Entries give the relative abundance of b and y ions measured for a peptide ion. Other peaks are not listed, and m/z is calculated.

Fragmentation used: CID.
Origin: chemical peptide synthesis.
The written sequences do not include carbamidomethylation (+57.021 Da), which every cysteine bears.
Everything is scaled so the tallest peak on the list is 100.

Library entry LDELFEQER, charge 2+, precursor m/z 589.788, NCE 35
175.119,3.0 "y1"
229.118,18.0 "b2"
304.162,11.0 "y2"
354.669,2.0 "y5²⁺"
358.161,31.0 "b3"
432.220,24.0 "y3"
471.245,36.0 "b4"
475.733,11.0 "y7²⁺"
533.246,2.0 "y8²⁺"
561.263,60.0 "y4"
618.313,17.0 "b5"
708.331,100.0 "y5"
747.356,9.0 "b6"
821.415,32.0 "y6"
875.415,7.0 "b7"
950.458,25.0 "y7"
1004.457,6.0 "b8"
1065.485,6.0 "y8"

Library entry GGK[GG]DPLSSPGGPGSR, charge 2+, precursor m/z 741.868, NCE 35
357.188,15.0 "b3"
357.680,12.0 "y8²⁺"
416.225,8.0 "y4"
472.215,45.0 "b4"
473.247,10.0 "y5"
506.265,2.0 "y11²⁺"
530.268,5.0 "y6"
569.268,2.0 "b5"
611.297,2.0 "b13²⁺"
627.321,80.0 "y7"
682.352,30.0 "b6"
684.847,31.0 "y13²⁺"
713.358,7.0 "y14²⁺"
714.353,50.0 "y8"
769.384,25.0 "b7"
801.385,36.0 "y9"
856.416,47.0 "b8"
914.469,4.0 "y10"
953.469,3.0 "b9"
1010.490,4.0 "b10"
1011.522,100.0 "y11"
1067.512,6.0 "b11"
1126.549,23.0 "y12"
1221.586,1.0 "b13"
1308.618,2.0 "b14"

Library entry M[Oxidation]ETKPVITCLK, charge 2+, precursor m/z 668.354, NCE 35
260.197,4.1 "y2"
277.085,10.8 "b2"
378.133,9.5 "b3"
415.744,2.7 "y7²⁺"
420.228,6.8 "y3"
458.744,4.1 "b8²⁺"
479.791,5.4 "y8²⁺"
506.228,2.7 "b4"
521.275,20.3 "y4"
530.315,21.6 "y9²⁺"
538.759,8.1 "b9²⁺"
594.836,20.3 "y10²⁺"
595.301,14.9 "b10²⁺"
603.281,2.7 "b5"
634.359,8.1 "y5"
702.349,2.7 "b6"
733.428,4.1 "y6"
815.433,6.8 "b7"
830.480,100.0 "y7"
916.481,9.5 "b8"
958.575,12.2 "y8"
1059.623,16.2 "y9"
1076.511,9.5 "b9"
1188.666,4.1 "y10"
1189.596,20.3 "b10"

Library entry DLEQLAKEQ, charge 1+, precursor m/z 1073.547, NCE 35
358.161,2.0 "b3"
404.214,10.0 "y3"
475.251,9.0 "y4"
486.219,6.0 "b4"
588.335,5.0 "y5"
599.304,19.0 "b5"
670.341,46.0 "b6"
716.394,4.0 "y6"
798.436,7.0 "b7"
845.436,5.0 "y7"
927.478,100.0 "b8"
958.520,19.0 "y8"

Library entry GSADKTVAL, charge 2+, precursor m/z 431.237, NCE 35
132.102,23.0 "y1"
145.061,9.0 "b2"
203.139,41.0 "y2"
216.098,2.0 "b3"
302.207,3.0 "y3"
330.172,2.0 "b7²⁺"
331.125,7.0 "b4"
359.211,12.0 "y7²⁺"
365.690,19.0 "b8²⁺"
403.255,8.0 "y4"
459.220,5.0 "b5"
531.350,22.0 "y5"
560.267,6.0 "b6"
646.377,21.0 "y6"
659.336,64.0 "b7"
717.414,35.0 "y7"
730.373,100.0 "b8"

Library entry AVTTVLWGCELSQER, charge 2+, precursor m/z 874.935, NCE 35
304.162,8.0 "y2"
373.208,2.0 "b4"
432.220,14.0 "y3"
472.277,8.0 "b5"
519.252,46.0 "y4"
585.361,12.0 "b6"
632.336,11.0 "y5"
639.301,1.0 "y10²⁺"
688.835,1.0 "y11²⁺"
739.359,3.0 "y12²⁺"
761.379,8.0 "y6"
771.440,24.0 "b7"
789.883,8.0 "y13²⁺"
828.461,10.0 "b8"
839.417,1.0 "y14²⁺"
921.409,23.0 "y7"
978.431,100.0 "y8"
988.492,4.0 "b9"
1117.535,6.0 "b10"
1164.510,69.0 "y9"
1230.619,29.0 "b11"
1277.594,47.0 "y10"
1317.651,13.0 "b12"
1376.663,3.0 "y11"
1445.709,12.0 "b13"
1574.752,7.0 "b14"

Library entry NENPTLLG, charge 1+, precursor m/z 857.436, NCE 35
500.308,18.0 "y5"
556.236,3.0 "b5"
614.351,6.0 "y6"
669.320,56.0 "b6"
782.404,100.0 "b7"